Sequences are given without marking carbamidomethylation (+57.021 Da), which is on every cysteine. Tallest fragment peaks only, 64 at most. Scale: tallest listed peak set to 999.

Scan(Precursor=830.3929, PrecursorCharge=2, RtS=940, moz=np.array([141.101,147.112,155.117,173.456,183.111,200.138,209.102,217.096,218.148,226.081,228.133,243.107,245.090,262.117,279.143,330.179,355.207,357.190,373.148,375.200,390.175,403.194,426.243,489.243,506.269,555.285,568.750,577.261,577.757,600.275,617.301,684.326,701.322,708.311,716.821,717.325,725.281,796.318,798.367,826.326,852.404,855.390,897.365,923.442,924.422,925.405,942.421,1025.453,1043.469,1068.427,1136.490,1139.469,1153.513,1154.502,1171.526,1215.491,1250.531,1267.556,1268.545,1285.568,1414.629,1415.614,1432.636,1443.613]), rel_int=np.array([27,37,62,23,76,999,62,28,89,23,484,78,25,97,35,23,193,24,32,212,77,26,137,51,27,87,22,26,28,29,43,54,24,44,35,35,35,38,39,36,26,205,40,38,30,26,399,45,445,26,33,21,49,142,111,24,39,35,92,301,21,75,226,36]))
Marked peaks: y1 = 147.11 | y2 = 218.15 | y3 = 355.21 | y4 = 426.24 | y5 = 555.29 | y6 = 684.33 | y7 = 798.37 | y8 = 855.39 | y9 = 942.42 | y10 = 1043.47 | y11 = 1171.53 | y12 = 1285.57 | y13 = 1432.64 | y13 2+ = 716.82 | b2 = 228.13 | b3 = 375.20 | b4 = 489.24 | b5 = 617.30 | y10-H2O = 1025.45 | y11-H2O = 1153.51 | y11-NH3 = 1154.50 | y11-H2O 2+ = 577.26 | y11-NH3 2+ = 577.76 | y12-H2O = 1267.56 | y12-NH3 = 1268.55 | y13-H2O = 1414.63 | y13-NH3 = 1415.61 | y13-NH3 2+ = 708.31 | b3-H2O = 357.19 | b5-NH3 = 600.28 | b6-NH3 = 701.32 | a2 = 200.14 | internal AH = 209.10 | internal NQ = 243.11 | internal FN = 262.12 | internal FNQ = 390.18 | y13 2+ iso1 = 717.33
Interpretation: NIFNQTSGNEEAHAK, 99%
PTMs: none | Elemental formula: C69H106N22O26 | Mass error: +3.8 ppm | Share of listed intensity explained: 85% | Backbone bonds with an ion: 13 of 14 | Precursor neutral mass: 1658.771 Da | Order taken from the database: N1-I2

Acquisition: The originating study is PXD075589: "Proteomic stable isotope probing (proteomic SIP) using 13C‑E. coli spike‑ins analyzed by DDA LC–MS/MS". Sample conditions: organism: mouse gut microbiome with Escherichia coli spike-in; material: feces peptides spiked with E. coli peptides; treatment: 13C-labeled E. coli peptide spike-in; dose: 50 atom% 13C. Peptides were generated by digestion with trypsin. Instrument: Orbitrap Fusion; fragmentation: HCD.